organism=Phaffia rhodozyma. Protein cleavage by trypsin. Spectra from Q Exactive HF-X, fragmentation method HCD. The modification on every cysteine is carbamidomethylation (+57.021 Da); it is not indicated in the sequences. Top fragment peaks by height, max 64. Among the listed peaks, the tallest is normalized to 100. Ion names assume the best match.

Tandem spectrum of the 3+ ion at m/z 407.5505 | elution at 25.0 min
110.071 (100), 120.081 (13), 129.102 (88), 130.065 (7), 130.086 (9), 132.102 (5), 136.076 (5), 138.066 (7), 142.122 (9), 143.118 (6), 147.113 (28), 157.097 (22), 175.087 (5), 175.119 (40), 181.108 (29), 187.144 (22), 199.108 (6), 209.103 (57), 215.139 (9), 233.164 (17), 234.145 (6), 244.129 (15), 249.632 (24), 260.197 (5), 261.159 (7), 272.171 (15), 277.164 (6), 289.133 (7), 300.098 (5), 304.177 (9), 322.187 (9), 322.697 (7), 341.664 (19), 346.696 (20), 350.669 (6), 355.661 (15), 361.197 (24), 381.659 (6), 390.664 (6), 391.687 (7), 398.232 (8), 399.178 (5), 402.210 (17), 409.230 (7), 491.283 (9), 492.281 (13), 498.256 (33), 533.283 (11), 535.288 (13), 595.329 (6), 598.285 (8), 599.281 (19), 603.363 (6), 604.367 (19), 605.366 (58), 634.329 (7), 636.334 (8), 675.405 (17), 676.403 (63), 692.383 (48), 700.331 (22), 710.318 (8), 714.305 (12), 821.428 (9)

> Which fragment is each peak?
175.12 -> y1+ +R, 272.17 -> y2+ +P, 409.23 -> y3+ +H, 595.33 -> y5+ +SV, 692.38 -> y6+ +P, 346.70 -> y6++, 821.43 -> y7+ +E, 157.10 -> b2+ +GV, 244.13 -> b3+ +S, 402.21 -> y7-H2O++, 129.10 -> a2+, 110.07 -> Imm-H

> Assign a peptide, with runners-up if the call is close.
1. GVSGVEPSVHPR | confident